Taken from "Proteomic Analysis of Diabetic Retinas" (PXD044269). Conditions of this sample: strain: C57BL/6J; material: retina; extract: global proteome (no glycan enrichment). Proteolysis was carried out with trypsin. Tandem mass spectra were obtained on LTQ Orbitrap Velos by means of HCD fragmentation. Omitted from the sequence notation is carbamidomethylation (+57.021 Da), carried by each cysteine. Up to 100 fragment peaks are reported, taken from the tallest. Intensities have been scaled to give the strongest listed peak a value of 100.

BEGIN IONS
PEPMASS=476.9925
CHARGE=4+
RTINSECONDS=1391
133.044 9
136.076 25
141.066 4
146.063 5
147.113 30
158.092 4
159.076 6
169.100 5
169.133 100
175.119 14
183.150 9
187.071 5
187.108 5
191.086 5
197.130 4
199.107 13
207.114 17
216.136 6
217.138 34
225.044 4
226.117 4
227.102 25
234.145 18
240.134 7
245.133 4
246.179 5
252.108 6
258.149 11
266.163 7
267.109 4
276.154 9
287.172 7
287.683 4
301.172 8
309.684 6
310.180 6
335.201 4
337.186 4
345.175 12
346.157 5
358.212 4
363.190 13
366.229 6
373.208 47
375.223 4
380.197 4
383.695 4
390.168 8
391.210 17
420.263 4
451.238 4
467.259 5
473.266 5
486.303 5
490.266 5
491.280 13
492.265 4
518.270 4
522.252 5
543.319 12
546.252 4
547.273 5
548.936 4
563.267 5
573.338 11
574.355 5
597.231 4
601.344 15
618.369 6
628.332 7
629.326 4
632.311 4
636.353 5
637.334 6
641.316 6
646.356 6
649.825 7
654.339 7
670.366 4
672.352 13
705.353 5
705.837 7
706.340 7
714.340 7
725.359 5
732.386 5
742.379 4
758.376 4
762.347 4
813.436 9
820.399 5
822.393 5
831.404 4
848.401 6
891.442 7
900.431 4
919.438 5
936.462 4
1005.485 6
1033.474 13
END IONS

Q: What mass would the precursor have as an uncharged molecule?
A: Take the m/z, subtract 1.00728, multiply what remains by 4, and you get 1903.941 Da.

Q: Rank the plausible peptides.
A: LMSFRPICSANHKESK (confident)

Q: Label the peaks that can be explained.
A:
147.113  y1
234.145  y2
363.190  y3
491.280  y4
628.332  y5
742.379  y6
813.436  y7
245.133  b2
732.386  b6
1005.485  b8
216.136  y2-H2O
345.175  y3-H2O
346.157  y3-NH3
473.266  y4-H2O
725.359  y6-NH3
705.353  y12-NH3^2+
822.393  y14-NH3^2+
217.138  a2
391.210  internal-SFR
451.238  internal-ANHK
522.252  internal-MSFR
133.044  imm. C(cam)

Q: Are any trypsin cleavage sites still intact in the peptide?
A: The sequence shows 1: after K13.

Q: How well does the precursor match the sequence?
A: The error is +0.6 ppm relative to the theoretical m/z of 476.9922.

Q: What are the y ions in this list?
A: y1, y2, y3, y4, y5, y6 and y7.

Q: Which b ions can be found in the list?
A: b2, b6 and b8.